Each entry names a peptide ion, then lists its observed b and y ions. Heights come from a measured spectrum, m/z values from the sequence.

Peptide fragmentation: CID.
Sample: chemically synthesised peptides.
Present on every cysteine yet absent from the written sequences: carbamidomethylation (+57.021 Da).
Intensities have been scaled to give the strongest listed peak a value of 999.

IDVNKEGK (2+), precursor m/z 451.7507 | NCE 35
147.11:101 y1|204.13:367 y2
229.12:344 b2|231.14:16 y4^2+
285.67:9 b5^2+|288.16:20 y5^2+
328.19:105 b3|333.18:166 y3
337.70:959 y6^2+|350.19:21 b6^2+
378.70:166 b7^2+|395.21:720 y7^2+
461.27:120 y4|570.32:124 b5
575.31:499 y5|674.38:999 y6
699.37:524 b6|756.39:353 b7
789.41:392 y7

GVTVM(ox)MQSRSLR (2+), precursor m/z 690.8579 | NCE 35
258.14:184 b3|288.20:161 y2
357.21:349 b4|375.24:622 y3
439.24:236 y7^2+|503.74:117 b9^2+
504.25:424 b5|512.75:241 y8^2+
531.34:183 y4|547.26:145 b10^2+
562.29:383 y9^2+|618.37:613 y5
635.29:403 b6|662.35:627 y11^2+
746.43:137 y6|763.35:116 b7
850.38:98 b8|877.47:98 y7
1006.48:210 b9|1024.50:143 y8
1093.51:225 b10|1123.57:41 y9
1206.60:999 b11|1224.62:224 y10

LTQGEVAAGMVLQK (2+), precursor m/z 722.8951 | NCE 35
215.14:10 b2|275.17:66 y2
343.20:30 b3|388.26:276 y3
400.22:37 b4|409.23:21 y8^2+
487.32:323 y4|523.29:11 y10^2+
529.26:126 b5|551.80:6 y11^2+
615.83:553 y12^2+|618.36:160 y5
628.33:273 b6|666.35:132 y13^2+
675.39:970 y6|699.37:293 b7
746.42:732 y7|770.40:346 b8
817.46:999 y8|827.43:105 b9
916.53:520 y9|958.47:233 b10
1045.57:109 y10|1057.53:323 b11
1102.59:389 y11|1170.62:164 b12
1230.65:65 y12|1298.68:229 b13
1331.70:1 y13

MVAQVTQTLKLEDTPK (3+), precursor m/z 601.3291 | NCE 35
231.12:49 b2|244.17:5 y2
295.15:1 y5^2+|302.15:14 b3
345.21:26 y3|415.73:9 y7^2+
430.21:13 b4|460.24:11 y4
472.28:12 y8^2+|522.80:10 y9^2+
529.28:19 b5|550.81:9 b10^2+
586.83:28 y10^2+|589.28:28 y5
607.35:6 b11^2+|630.33:7 b6
637.35:96 y11^2+|671.87:8 b12^2+
686.89:70 y12^2+|702.37:18 y6
729.39:20 b13^2+|750.92:132 y13^2+
758.39:10 b7|779.91:9 b14^2+
786.44:999 y14^2+|828.44:17 b15^2+
830.46:5 y7|835.97:124 y15^2+
859.43:5 b8|943.55:5 y8
972.52:5 b9|1044.59:1 y9
1100.61:1 b10|1172.65:1 y10
1273.70:1 y11|1372.77:1 y12

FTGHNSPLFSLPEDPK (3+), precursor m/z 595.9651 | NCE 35
180.10:2 y3^2+|222.11:4 b4^2+
244.17:82 y2|249.12:15 b2
279.13:5 b5^2+|293.15:29 y5^2+
306.14:12 b3|322.64:6 b6^2+
349.69:8 y6^2+|359.19:26 y3
371.17:14 b7^2+|393.21:23 y7^2+
427.71:53 b8^2+|443.20:22 b4
466.74:110 y8^2+|488.24:44 y4
501.25:151 b9^2+|523.28:36 y9^2+
544.76:197 b10^2+|557.25:24 b5
585.29:999 y5|615.32:31 y11^2+
644.28:106 b6|672.35:49 y12^2+
698.37:78 y6|714.35:38 b13^2+
740.88:6 y13^2+|741.33:24 b7
769.39:20 y14^2+|771.86:209 b14^2+
785.40:235 y7|819.91:17 y15^2+
820.39:43 b15^2+|854.42:72 b8
932.47:124 y8|1001.48:32 b9
1045.56:40 y9|1088.52:15 b10
1142.61:1 y10|1201.60:25 b11
1229.64:1 y11

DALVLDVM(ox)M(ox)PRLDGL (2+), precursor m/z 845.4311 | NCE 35
300.16:219 b3|304.15:32 y3
399.22:298 b4|409.22:8 y7^2+
417.23:79 y4|512.31:168 b5
532.27:9 y9^2+|573.34:41 y5
589.78:20 y10^2+|627.33:149 b6
637.32:75 b11^2+|646.32:145 y11^2+
670.39:999 y6|693.86:39 b12^2+
695.86:262 y12^2+|726.40:301 b7
751.37:83 b13^2+|752.40:186 y13^2+
779.88:231 b14^2+|787.92:173 y14^2+
817.42:677 y7|873.44:272 b8
964.46:676 y8|1020.47:592 b9
1063.53:270 y9|1117.53:19 b10
1178.55:797 y10|1273.63:126 b11
1291.64:655 y11|1386.71:144 b12
1390.71:73 y12|1501.74:2 b13
1503.79:2 y13|1574.83:1 y14

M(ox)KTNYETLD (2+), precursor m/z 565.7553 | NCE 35
247.13:206 y2|276.14:134 b2
348.18:143 y3|377.19:32 b3
392.17:16 b6^2+|442.69:344 b7^2+
477.22:362 y4|491.23:832 b4
492.24:16 y8^2+|499.24:999 b8^2+
640.28:68 y5|654.29:256 b5
754.33:29 y6|783.33:404 b6
855.37:78 y7|884.38:631 b7
983.47:3 y8|997.47:36 b8

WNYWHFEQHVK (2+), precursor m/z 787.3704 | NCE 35
246.18:37 y2|301.13:225 b2
383.24:103 y3|394.17:7 b5^2+
394.21:7 y6^2+|462.74:119 y7^2+
464.19:278 b3|511.30:136 y4
532.22:5 b7^2+|555.78:47 y8^2+
596.25:18 b8^2+|637.31:542 y9^2+
640.34:303 y5|650.27:322 b4
664.78:795 b9^2+|694.33:211 y10^2+
714.32:743 b10^2+|787.33:3 b5
787.41:3 y6|924.47:999 y7
934.40:204 b6|1063.44:275 b7
1110.55:619 y8|1191.50:224 b8
1273.61:226 y9|1328.56:173 b9
1387.65:11 y10|1427.63:89 b10

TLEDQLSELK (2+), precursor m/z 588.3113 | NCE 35
215.14:181 b2|260.20:64 y2
295.18:2 y5^2+|344.18:57 b3
359.21:3 y6^2+|389.24:62 y3
416.72:2 y7^2+|459.21:43 b4
476.27:212 y4|537.79:56 y9^2+
589.36:1 y5|700.35:90 b6
717.41:71 y6|787.38:33 b7
832.44:263 y7|916.43:50 b8
961.48:999 y8|1029.51:59 b9
1074.57:7 y9

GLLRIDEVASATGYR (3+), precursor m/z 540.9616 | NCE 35
171.11:12 b2|175.12:12 y1
198.11:5 y3^2+|248.63:5 y4^2+
277.19:1 b5^2+|284.15:12 y5^2+
284.20:12 b3|327.66:68 y6^2+
334.71:8 b6^2+|338.18:71 y2
363.18:91 y7^2+|395.20:589 y3
399.23:84 b7^2+|412.72:46 y8^2+
440.30:43 b4|448.76:550 b8^2+
477.24:6 y9^2+|484.28:999 b9^2+
496.25:636 y4|527.80:471 b10^2+
534.75:306 y10^2+|553.38:16 b5
563.32:460 b11^2+|567.29:197 y5
591.29:47 y11^2+|613.84:778 b12^2+
642.35:59 b13^2+|654.32:394 y6
668.41:37 b6|669.34:18 y12^2+
723.88:49 b14^2+|725.36:153 y7
782.43:1 y14^2+|797.45:228 b7
824.43:17 y8|896.52:336 b8
953.47:1 y9|967.56:126 b9
1054.59:16 b10|1068.50:1 y10
1125.63:5 b11

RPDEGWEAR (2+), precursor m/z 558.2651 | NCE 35
175.12:145 y1|246.16:529 y2
249.62:12 b4^2+|254.16:380 b2
281.14:3 y4^2+|369.19:541 b3
371.17:26 b6^2+|374.17:4 y6^2+
375.20:17 y3|471.21:66 b8^2+
480.21:78 y8^2+|498.23:228 b4
618.30:287 y5|741.33:106 b6
747.34:999 y6|862.37:471 y7
870.37:819 b7|941.41:280 b8
959.42:363 y8